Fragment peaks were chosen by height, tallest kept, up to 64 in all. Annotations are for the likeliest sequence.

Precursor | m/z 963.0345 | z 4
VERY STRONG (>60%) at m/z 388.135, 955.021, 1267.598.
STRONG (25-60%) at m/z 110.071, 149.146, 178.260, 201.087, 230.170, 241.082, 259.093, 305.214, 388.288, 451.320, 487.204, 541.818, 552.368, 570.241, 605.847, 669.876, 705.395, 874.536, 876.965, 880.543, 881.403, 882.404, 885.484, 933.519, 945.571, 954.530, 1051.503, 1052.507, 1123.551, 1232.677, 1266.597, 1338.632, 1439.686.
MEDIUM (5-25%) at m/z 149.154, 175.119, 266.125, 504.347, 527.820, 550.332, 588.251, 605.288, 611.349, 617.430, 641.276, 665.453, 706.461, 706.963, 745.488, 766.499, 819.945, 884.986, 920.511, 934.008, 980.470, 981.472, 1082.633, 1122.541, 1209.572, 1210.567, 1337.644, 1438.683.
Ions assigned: 110.071 = H immonium; 305.214 = tag ion; 451.320 = y(1); 504.347 = b(2); 541.818 = b(7) 2+; 552.368 = y(2); 605.847 = b(8) 2+; 617.430 = b(3); 665.453 = y(3); 669.876 = b(9) 2+; 705.395 = b(10) 2+; 706.461 = y(7) 2+; 706.963 = y(7) 2+ 13C; 745.488 = b(4); 766.499 = y(4); 874.536 = b(5); 876.965 = b(13) 2+; 880.543 = y(5); 945.571 = b(6); 1082.633 = b(7)
Best hit: K[TMTpro]ALQEAHQQALDDLQAEEDK[TMTpro]VNTLTK[TMTpro] (90%) or [TMTpro]-KALQEAHQQALDDLQAEEDK[TMTpro]VNTLTK[TMTpro] (10%)
Calculated mass: 3848.1101 Da | Mass error: -0.3 ppm | Explained intensity: 30% | Cleavages seen: 16 of 25 | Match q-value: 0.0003 | Observed mass: 3848.109 Da | Order taken from the database: K1-A2, L11-D13, L14-D19, K20-V21

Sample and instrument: Species: Mus musculus. Proteins were subjected to digestion with trypsin. Fragmentation was carried out by HCD, with Orbitrap Fusion Lumos as the instrument.